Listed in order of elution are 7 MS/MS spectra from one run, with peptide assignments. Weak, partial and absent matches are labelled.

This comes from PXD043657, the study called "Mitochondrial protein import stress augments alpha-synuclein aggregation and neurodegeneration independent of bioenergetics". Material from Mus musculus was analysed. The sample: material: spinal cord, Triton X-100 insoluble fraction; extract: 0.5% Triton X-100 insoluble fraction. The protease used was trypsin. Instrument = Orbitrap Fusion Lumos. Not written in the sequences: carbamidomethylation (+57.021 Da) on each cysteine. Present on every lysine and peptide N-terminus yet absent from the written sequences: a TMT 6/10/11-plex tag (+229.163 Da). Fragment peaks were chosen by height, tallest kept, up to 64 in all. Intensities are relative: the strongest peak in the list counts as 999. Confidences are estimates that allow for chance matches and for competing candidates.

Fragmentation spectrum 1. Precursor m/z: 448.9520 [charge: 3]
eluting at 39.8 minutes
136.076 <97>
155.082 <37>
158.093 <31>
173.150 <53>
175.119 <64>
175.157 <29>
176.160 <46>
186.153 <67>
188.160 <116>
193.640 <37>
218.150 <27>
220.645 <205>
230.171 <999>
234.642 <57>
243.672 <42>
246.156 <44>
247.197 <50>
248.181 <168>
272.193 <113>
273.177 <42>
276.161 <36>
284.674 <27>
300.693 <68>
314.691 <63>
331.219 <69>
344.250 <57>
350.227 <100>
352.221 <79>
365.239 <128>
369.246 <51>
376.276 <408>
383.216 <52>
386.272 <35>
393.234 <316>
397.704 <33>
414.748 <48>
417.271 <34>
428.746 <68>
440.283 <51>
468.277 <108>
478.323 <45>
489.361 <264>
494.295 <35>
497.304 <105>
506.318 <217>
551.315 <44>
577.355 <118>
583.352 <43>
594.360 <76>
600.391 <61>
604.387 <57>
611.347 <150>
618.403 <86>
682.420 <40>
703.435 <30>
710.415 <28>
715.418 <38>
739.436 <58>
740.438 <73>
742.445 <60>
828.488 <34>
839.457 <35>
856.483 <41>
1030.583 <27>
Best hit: RQNVELK
Probability: 0.98
Competing matches: nothing close
Mods: only the fixed ones; Protein: Asparaginyl-tRNA synthetase (Nars2, Q8BGV0); Residues the ladder does not order: Q2-N3
Ion assignments:
136.076 <97> (n/a)
155.082 <37> (n/a)
158.093 <31> (n/a)
173.150 <53> (n/a)
175.119 <64> (n/a)
175.157 <29> (n/a)
176.160 <46> (n/a)
186.153 <67> (n/a)
188.160 <116> (n/a)
193.640 <37> (b1++)
218.150 <27> (n/a)
220.645 <205> (n/a)
230.171 <999> (intact tag)
234.642 <57> (n/a)
243.672 <42> (n/a)
246.156 <44> (n/a)
247.197 <50> (n/a)
248.181 <168> (n/a)
272.193 <113> (n/a)
273.177 <42> (n/a)
276.161 <36> (n/a)
284.674 <27> (n/a)
300.693 <68> (n/a)
314.691 <63> (b3++)
331.219 <69> (n/a)
344.250 <57> (n/a)
350.227 <100> (n/a)
352.221 <79> (n/a)
365.239 <128> (n/a)
369.246 <51> (n/a)
376.276 <408> (y1)
383.216 <52> (n/a)
386.272 <35> (b1)
393.234 <316> (n/a)
397.704 <33> (n/a)
414.748 <48> (n/a)
417.271 <34> (n/a)
428.746 <68> (b5++)
440.283 <51> (n/a)
468.277 <108> (n/a)
478.323 <45> (n/a)
489.361 <264> (y2)
494.295 <35> (n/a)
497.304 <105> (b2-NH3)
506.318 <217> (n/a)
551.315 <44> (n/a)
577.355 <118> (n/a)
583.352 <43> (n/a)
594.360 <76> (n/a)
600.391 <61> (y3-H2O)
604.387 <57> (n/a)
611.347 <150> (b3-NH3)
618.403 <86> (y3)
682.420 <40> (n/a)
703.435 <30> (n/a)
710.415 <28> (b4-NH3)
715.418 <38> (n/a)
739.436 <58> (n/a)
740.438 <73> (n/a)
742.445 <60> (n/a)
828.488 <34> (a5)
839.457 <35> (b5-NH3)
856.483 <41> (b5)
1030.583 <27> (n/a)

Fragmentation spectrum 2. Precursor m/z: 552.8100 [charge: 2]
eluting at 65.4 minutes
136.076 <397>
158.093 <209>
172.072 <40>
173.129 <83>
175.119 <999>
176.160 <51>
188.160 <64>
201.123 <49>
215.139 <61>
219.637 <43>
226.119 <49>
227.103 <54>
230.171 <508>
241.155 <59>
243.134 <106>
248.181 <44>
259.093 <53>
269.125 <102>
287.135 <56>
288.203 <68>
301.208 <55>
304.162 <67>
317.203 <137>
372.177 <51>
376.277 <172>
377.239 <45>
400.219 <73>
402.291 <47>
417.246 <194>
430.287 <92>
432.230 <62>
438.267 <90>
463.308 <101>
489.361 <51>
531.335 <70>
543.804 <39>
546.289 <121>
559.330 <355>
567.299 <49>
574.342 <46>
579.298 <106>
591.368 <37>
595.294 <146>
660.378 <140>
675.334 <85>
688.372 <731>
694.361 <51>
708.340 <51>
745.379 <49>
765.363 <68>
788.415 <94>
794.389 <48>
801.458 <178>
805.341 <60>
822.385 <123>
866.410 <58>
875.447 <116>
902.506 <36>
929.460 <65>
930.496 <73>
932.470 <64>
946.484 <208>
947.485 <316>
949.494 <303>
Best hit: LSEEEIR
Probability: 0.55
Competing matches: SLEEEIR [0.35]
The order of two neighbouring residues is in doubt.
Ion assignments, taking the likeliest candidate:
136.076 <397> (n/a)
158.093 <209> (y1-NH3)
172.072 <40> (n/a)
173.129 <83> (n/a)
175.119 <999> (y1)
176.160 <51> (n/a)
188.160 <64> (n/a)
201.123 <49> (n/a)
215.139 <61> (n/a)
219.637 <43> (n/a)
226.119 <49> (n/a)
227.103 <54> (n/a)
230.171 <508> (intact tag)
241.155 <59> (n/a)
243.134 <106> (n/a)
248.181 <44> (n/a)
259.093 <53> (n/a)
269.125 <102> (n/a)
287.135 <56> (n/a)
288.203 <68> (y2)
301.208 <55> (n/a)
304.162 <67> (n/a)
317.203 <137> (n/a)
372.177 <51> (int EEI)
376.277 <172> (n/a)
377.239 <45> (n/a)
400.219 <73> (y3-NH3)
402.291 <47> (a2)
417.246 <194> (y3)
430.287 <92> (b2)
432.230 <62> (n/a)
438.267 <90> (n/a)
463.308 <101> (n/a)
489.361 <51> (n/a)
531.335 <70> (a3)
543.804 <39> (precursor-H2O++)
546.289 <121> (y4)
559.330 <355> (b3)
567.299 <49> (n/a)
574.342 <46> (n/a)
579.298 <106> (n/a)
591.368 <37> (n/a)
595.294 <146> (n/a)
660.378 <140> (a4)
675.334 <85> (y5)
688.372 <731> (b4)
694.361 <51> (n/a)
708.340 <51> (n/a)
745.379 <49> (n/a)
765.363 <68> (n/a)
788.415 <94> (n/a)
794.389 <48> (n/a)
801.458 <178> (n/a)
805.341 <60> (n/a)
822.385 <123> (n/a)
866.410 <58> (n/a)
875.447 <116> (n/a)
902.506 <36> (a6)
929.460 <65> (n/a)
930.496 <73> (b6)
932.470 <64> (n/a)
946.484 <208> (n/a)
947.485 <316> (n/a)
949.494 <303> (n/a)

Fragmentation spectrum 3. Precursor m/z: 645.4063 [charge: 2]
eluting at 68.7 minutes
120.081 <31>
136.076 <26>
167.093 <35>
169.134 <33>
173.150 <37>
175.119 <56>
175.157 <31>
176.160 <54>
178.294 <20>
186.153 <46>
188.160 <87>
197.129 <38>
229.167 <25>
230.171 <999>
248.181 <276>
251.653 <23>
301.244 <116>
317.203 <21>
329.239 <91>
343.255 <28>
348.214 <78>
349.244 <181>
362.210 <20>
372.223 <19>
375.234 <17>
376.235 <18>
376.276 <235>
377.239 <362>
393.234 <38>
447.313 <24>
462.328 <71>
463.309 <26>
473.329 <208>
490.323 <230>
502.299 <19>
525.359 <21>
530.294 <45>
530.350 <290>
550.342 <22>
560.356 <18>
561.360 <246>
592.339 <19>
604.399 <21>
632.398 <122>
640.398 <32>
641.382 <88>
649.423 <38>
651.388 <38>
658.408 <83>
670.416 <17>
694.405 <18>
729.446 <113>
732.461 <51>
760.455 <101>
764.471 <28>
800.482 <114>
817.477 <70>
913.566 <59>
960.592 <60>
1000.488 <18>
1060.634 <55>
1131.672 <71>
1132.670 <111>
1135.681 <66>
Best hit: FIAAQGPK
Probability: 0.99
Competing matches: nothing close
Mods: only the fixed ones; Residues the ladder does not order: none
Ion assignments:
120.081 <31> (imm F)
136.076 <26> (n/a)
167.093 <35> (n/a)
169.134 <33> (n/a)
173.150 <37> (n/a)
175.119 <56> (n/a)
175.157 <31> (n/a)
176.160 <54> (n/a)
178.294 <20> (n/a)
186.153 <46> (n/a)
188.160 <87> (n/a)
197.129 <38> (n/a)
229.167 <25> (n/a)
230.171 <999> (intact tag)
248.181 <276> (n/a)
251.653 <23> (n/a)
301.244 <116> (n/a)
317.203 <21> (n/a)
329.239 <91> (n/a)
343.255 <28> (n/a)
348.214 <78> (n/a)
349.244 <181> (a1)
362.210 <20> (n/a)
372.223 <19> (n/a)
375.234 <17> (n/a)
376.235 <18> (n/a)
376.276 <235> (y1)
377.239 <362> (b1)
393.234 <38> (n/a)
447.313 <24> (n/a)
462.328 <71> (a2)
463.309 <26> (n/a)
473.329 <208> (y2)
490.323 <230> (b2)
502.299 <19> (n/a)
525.359 <21> (n/a)
530.294 <45> (n/a)
530.350 <290> (y3)
550.342 <22> (n/a)
560.356 <18> (n/a)
561.360 <246> (b3)
592.339 <19> (n/a)
604.399 <21> (a4)
632.398 <122> (b4)
640.398 <32> (y4-H2O)
641.382 <88> (y4-NH3)
649.423 <38> (n/a)
651.388 <38> (n/a)
658.408 <83> (y4)
670.416 <17> (n/a)
694.405 <18> (n/a)
729.446 <113> (y5)
732.461 <51> (a5)
760.455 <101> (b5)
764.471 <28> (n/a)
800.482 <114> (y6)
817.477 <70> (b6)
913.566 <59> (y7)
960.592 <60> (n/a)
1000.488 <18> (n/a)
1060.634 <55> (n/a)
1131.672 <71> (n/a)
1132.670 <111> (n/a)
1135.681 <66> (n/a)
Further peaks fit a co-eluting peptide: VPVITSSK (2+, m/z 644.92): 463.309 [y2]; 525.359 [b3]; 550.342 [y3]; 651.388 [y4]; 764.471 [y5]; 960.592 [y7]

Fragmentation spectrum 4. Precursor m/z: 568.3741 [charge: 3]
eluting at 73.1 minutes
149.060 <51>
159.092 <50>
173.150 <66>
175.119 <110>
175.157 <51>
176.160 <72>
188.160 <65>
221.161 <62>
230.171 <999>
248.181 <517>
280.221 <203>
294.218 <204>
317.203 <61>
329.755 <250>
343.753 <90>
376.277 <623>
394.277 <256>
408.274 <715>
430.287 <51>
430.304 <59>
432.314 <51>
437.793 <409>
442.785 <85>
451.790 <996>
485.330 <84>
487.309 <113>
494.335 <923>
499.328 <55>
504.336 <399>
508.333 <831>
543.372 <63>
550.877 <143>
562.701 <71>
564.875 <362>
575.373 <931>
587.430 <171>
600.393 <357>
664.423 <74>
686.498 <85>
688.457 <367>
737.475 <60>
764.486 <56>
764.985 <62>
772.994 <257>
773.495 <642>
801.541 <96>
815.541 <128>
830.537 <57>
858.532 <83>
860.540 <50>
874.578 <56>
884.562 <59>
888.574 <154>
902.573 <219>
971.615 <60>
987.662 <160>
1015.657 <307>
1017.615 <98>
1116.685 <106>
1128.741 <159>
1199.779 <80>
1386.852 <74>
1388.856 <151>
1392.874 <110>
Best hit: KVESLIAQK
Probability: 0.99
Competing matches: nothing close
Mods: only the fixed ones; Protein: Laminin subunit beta-1 (Lamb1, P02469); Residues the ladder does not order: none
Ion assignments:
149.060 <51> (n/a)
159.092 <50> (n/a)
173.150 <66> (n/a)
175.119 <110> (n/a)
175.157 <51> (n/a)
176.160 <72> (n/a)
188.160 <65> (n/a)
221.161 <62> (n/a)
230.171 <999> (intact tag)
248.181 <517> (n/a)
280.221 <203> (n/a)
294.218 <204> (b1++)
317.203 <61> (n/a)
329.755 <250> (n/a)
343.753 <90> (b2++)
376.277 <623> (y1)
394.277 <256> (n/a)
408.274 <715> (b3++)
430.287 <51> (n/a)
430.304 <59> (n/a)
432.314 <51> (n/a)
437.793 <409> (n/a)
442.785 <85> (b4-H2O++)
451.790 <996> (b4++)
485.330 <84> (n/a)
487.309 <113> (y2-NH3)
494.335 <923> (n/a)
499.328 <55> (b5-H2O++)
504.336 <399> (y2)
508.333 <831> (b5++)
543.372 <63> (n/a)
550.877 <143> (n/a)
562.701 <71> (precursor-NH3+++)
564.875 <362> (b6++)
575.373 <931> (y3)
587.430 <171> (b1)
600.393 <357> (b7++)
664.423 <74> (b8++)
686.498 <85> (b2)
688.457 <367> (y4)
737.475 <60> (n/a)
764.486 <56> (n/a)
764.985 <62> (n/a)
772.994 <257> (n/a)
773.495 <642> (n/a)
801.541 <96> (y5)
815.541 <128> (b3)
830.537 <57> (n/a)
858.532 <83> (n/a)
860.540 <50> (n/a)
874.578 <56> (a4)
884.562 <59> (b4-H2O)
888.574 <154> (y6)
902.573 <219> (b4)
971.615 <60> (n/a)
987.662 <160> (a5)
1015.657 <307> (b5)
1017.615 <98> (y7)
1116.685 <106> (y8)
1128.741 <159> (b6)
1199.779 <80> (b7)
1386.852 <74> (n/a)
1388.856 <151> (n/a)
1392.874 <110> (n/a)

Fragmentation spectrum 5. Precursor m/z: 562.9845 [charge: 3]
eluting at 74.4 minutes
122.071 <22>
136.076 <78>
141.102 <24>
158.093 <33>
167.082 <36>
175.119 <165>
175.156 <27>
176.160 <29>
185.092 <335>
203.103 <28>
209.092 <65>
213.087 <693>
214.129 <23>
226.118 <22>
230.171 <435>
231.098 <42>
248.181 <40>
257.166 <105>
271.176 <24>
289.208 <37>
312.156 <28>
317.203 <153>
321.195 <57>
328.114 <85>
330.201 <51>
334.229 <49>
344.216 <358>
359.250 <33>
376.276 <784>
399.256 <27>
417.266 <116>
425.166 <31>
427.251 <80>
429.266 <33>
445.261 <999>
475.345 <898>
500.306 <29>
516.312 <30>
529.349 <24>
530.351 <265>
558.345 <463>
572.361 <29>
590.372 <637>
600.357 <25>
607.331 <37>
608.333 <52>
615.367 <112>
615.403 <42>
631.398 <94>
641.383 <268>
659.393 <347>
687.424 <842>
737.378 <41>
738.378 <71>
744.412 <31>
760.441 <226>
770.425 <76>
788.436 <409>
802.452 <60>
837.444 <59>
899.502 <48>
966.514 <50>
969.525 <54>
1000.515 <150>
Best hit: SQITEPDPDVK
Probability: 0.99
Competing matches: nothing close
Mods: only the fixed ones; Protein: Protein IMPACT (Impact, O55091); Residues the ladder does not order: none
Ion assignments:
122.071 <22> (n/a)
136.076 <78> (n/a)
141.102 <24> (n/a)
158.093 <33> (n/a)
167.082 <36> (n/a)
175.119 <165> (n/a)
175.156 <27> (n/a)
176.160 <29> (n/a)
185.092 <335> (int PD-CO)
203.103 <28> (int TE-CO)
209.092 <65> (n/a)
213.087 <693> (int PD)
214.129 <23> (n/a)
226.118 <22> (n/a)
230.171 <435> (intact tag)
231.098 <42> (int TE)
248.181 <40> (n/a)
257.166 <105> (n/a)
271.176 <24> (n/a)
289.208 <37> (a1)
312.156 <28> (int PDV)
317.203 <153> (b1)
321.195 <57> (n/a)
328.114 <85> (int DPD)
330.201 <51> (n/a)
334.229 <49> (n/a)
344.216 <358> (y4++)
359.250 <33> (y1-NH3)
376.276 <784> (y1)
399.256 <27> (n/a)
417.266 <116> (a2)
425.166 <31> (int PDPD)
427.251 <80> (b2-H2O)
429.266 <33> (n/a)
445.261 <999> (b2)
475.345 <898> (y2)
500.306 <29> (n/a)
516.312 <30> (n/a)
529.349 <24> (n/a)
530.351 <265> (a3)
558.345 <463> (b3)
572.361 <29> (y3-H2O)
590.372 <637> (y3)
600.357 <25> (n/a)
607.331 <37> (n/a)
608.333 <52> (n/a)
615.367 <112> (n/a)
615.403 <42> (n/a)
631.398 <94> (a4)
641.383 <268> (b4-H2O)
659.393 <347> (b4)
687.424 <842> (y4)
737.378 <41> (n/a)
738.378 <71> (n/a)
744.412 <31> (n/a)
760.441 <226> (a5)
770.425 <76> (b5-H2O)
788.436 <409> (b5)
802.452 <60> (y5)
837.444 <59> (n/a)
899.502 <48> (y6)
966.514 <50> (n/a)
969.525 <54> (n/a)
1000.515 <150> (b7)

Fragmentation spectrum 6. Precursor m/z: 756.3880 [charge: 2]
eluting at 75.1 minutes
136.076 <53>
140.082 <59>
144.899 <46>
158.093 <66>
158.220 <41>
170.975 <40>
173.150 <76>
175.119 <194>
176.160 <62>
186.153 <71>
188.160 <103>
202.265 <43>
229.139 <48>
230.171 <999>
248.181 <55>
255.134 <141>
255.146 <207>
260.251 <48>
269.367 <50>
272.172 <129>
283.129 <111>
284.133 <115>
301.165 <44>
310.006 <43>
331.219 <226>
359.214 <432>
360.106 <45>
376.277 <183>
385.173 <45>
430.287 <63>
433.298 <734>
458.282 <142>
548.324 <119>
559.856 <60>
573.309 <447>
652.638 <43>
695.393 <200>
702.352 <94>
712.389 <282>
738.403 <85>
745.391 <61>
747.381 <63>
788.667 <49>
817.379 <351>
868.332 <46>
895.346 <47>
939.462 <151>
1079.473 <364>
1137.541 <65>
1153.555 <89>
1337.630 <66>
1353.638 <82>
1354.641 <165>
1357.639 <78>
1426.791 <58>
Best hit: EVDEDFDGK
Probability: 0.99
Competing matches: nothing close
Mods: only the fixed ones; Protein: EF-hand domain-containing protein D1 (Efhd1, Q9D4J1); Residues the ladder does not order: none
Ion assignments:
136.076 <53> (n/a)
140.082 <59> (n/a)
144.899 <46> (n/a)
158.093 <66> (n/a)
158.220 <41> (n/a)
170.975 <40> (n/a)
173.150 <76> (n/a)
175.119 <194> (n/a)
176.160 <62> (n/a)
186.153 <71> (n/a)
188.160 <103> (n/a)
202.265 <43> (n/a)
229.139 <48> (n/a)
230.171 <999> (intact tag)
248.181 <55> (n/a)
255.134 <141> (n/a)
255.146 <207> (n/a)
260.251 <48> (n/a)
269.367 <50> (n/a)
272.172 <129> (n/a)
283.129 <111> (n/a)
284.133 <115> (n/a)
301.165 <44> (n/a)
310.006 <43> (n/a)
331.219 <226> (a1)
359.214 <432> (b1)
360.106 <45> (int DED)
376.277 <183> (y1)
385.173 <45> (n/a)
430.287 <63> (a2)
433.298 <734> (y2)
458.282 <142> (b2)
548.324 <119> (y3)
559.856 <60> (n/a)
573.309 <447> (b3)
652.638 <43> (n/a)
695.393 <200> (y4)
702.352 <94> (b4)
712.389 <282> (n/a)
738.403 <85> (n/a)
745.391 <61> (n/a)
747.381 <63> (precursor-H2O++)
788.667 <49> (n/a)
817.379 <351> (b5)
868.332 <46> (n/a)
895.346 <47> (n/a)
939.462 <151> (y6)
1079.473 <364> (b7)
1137.541 <65> (n/a)
1153.555 <89> (y8)
1337.630 <66> (n/a)
1353.638 <82> (n/a)
1354.641 <165> (n/a)
1357.639 <78> (n/a)
1426.791 <58> (n/a)

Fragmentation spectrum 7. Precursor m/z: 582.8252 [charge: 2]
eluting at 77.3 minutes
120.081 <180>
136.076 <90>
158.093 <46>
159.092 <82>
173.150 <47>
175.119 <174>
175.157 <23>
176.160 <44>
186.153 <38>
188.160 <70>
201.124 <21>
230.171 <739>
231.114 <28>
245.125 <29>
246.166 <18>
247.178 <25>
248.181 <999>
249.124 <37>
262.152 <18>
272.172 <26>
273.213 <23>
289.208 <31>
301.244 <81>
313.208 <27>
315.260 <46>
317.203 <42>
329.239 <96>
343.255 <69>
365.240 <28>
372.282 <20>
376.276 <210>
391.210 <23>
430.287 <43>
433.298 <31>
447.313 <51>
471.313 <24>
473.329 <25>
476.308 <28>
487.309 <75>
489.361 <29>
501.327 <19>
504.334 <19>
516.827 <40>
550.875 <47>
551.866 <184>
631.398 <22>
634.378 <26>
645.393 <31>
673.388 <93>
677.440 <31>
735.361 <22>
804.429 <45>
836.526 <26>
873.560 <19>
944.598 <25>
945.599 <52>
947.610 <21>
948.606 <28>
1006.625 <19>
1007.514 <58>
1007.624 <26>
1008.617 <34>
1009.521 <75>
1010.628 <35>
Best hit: SLGWMVSR
Probability: 0.90
Competing matches: nothing close
Mods: only the fixed ones; Protein: Galectin-3-binding protein (Lgals3bp, Q07797); Residues the ladder does not order: none
Ion assignments:
120.081 <180> (n/a)
136.076 <90> (n/a)
158.093 <46> (y1-NH3)
159.092 <82> (imm W)
173.150 <47> (n/a)
175.119 <174> (y1)
175.157 <23> (n/a)
176.160 <44> (n/a)
186.153 <38> (n/a)
188.160 <70> (n/a)
201.124 <21> (n/a)
230.171 <739> (intact tag)
231.114 <28> (n/a)
245.125 <29> (y2-NH3)
246.166 <18> (n/a)
247.178 <25> (n/a)
248.181 <999> (n/a)
249.124 <37> (n/a)
262.152 <18> (y2)
272.172 <26> (n/a)
273.213 <23> (n/a)
289.208 <31> (a1)
301.244 <81> (n/a)
313.208 <27> (n/a)
315.260 <46> (n/a)
317.203 <42> (b1)
329.239 <96> (n/a)
343.255 <69> (n/a)
365.240 <28> (n/a)
372.282 <20> (n/a)
376.276 <210> (n/a)
391.210 <23> (n/a)
430.287 <43> (b2)
433.298 <31> (n/a)
447.313 <51> (n/a)
471.313 <24> (n/a)
473.329 <25> (n/a)
476.308 <28> (n/a)
487.309 <75> (b3)
489.361 <29> (n/a)
501.327 <19> (n/a)
504.334 <19> (n/a)
516.827 <40> (n/a)
550.875 <47> (n/a)
551.866 <184> (n/a)
631.398 <22> (n/a)
634.378 <26> (n/a)
645.393 <31> (a4)
673.388 <93> (b4)
677.440 <31> (n/a)
735.361 <22> (y6)
804.429 <45> (b5)
836.526 <26> (n/a)
873.560 <19> (n/a)
944.598 <25> (n/a)
945.599 <52> (n/a)
947.610 <21> (n/a)
948.606 <28> (n/a)
1006.625 <19> (n/a)
1007.514 <58> (n/a)
1007.624 <26> (n/a)
1008.617 <34> (n/a)
1009.521 <75> (n/a)
1010.628 <35> (n/a)